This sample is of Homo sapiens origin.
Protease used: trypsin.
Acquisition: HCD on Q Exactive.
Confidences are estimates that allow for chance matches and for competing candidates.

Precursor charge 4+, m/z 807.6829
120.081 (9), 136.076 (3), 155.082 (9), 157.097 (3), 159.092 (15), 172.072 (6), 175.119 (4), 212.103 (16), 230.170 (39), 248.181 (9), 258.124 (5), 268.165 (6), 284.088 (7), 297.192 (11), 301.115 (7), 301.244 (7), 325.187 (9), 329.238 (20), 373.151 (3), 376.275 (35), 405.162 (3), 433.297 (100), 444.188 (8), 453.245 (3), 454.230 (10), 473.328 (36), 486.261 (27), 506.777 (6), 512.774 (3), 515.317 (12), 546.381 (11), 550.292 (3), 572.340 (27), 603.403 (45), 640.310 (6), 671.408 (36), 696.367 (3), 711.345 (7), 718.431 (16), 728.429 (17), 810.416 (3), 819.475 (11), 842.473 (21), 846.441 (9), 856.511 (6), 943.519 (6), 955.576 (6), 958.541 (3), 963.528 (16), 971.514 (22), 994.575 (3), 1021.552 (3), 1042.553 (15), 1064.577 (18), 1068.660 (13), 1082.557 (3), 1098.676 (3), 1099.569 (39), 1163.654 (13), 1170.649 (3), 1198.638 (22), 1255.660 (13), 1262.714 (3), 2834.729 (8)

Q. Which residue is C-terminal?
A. Lysine (K)

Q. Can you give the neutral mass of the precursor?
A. 3226.702 Da; that is (m/z − 1.00728) times 4.

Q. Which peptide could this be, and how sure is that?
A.
#1 (tmt)-VWGVGNEAGVGPGLGEWAVVTGSTDGIGK(tmt) (confidence 99%)

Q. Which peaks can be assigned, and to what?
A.
155.082	internal-GP
157.097	internal-GV
159.092	immonium W
172.072	internal-GN
212.103	internal-GPG
230.170	intact tag
258.124	internal-WA
268.165	internal-PGL
301.115	internal-GNE
301.244	a1
325.187	internal-GPGL
329.238	b1
373.151	internal-GEW
376.275	y1
433.297	y2
444.188	internal-GEWA
454.230	internal-PGLGE
515.317	b2
546.381	y3
572.340	b3
603.403	y4
640.310	internal-PGLGEW
671.408	b4
718.431	y5
728.429	b5
819.475	y6
842.473	b6
943.519	a7
963.528	y8
971.514	b7
1042.553	b8
1064.577	y9
1099.569	b9
1163.654	y10
1170.649	a10
1198.638	b10
1255.660	b11
1262.714	y11

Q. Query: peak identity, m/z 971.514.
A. The peak at m/z 971.514 is the ion b7, which here means the first 7 residues (VWGVGNE), charge 1+.

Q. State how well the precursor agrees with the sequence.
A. The deviation from the calculated m/z of 807.6830 is -0.1 ppm.

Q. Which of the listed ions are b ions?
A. b1, b2, b3, b4, b5, b6, b7, b8, b9, b10 and b11.

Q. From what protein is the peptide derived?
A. Very-long-chain 3-oxoacyl-CoA reductase (HSD17B12, Q53GQ0), residues 36 to 64.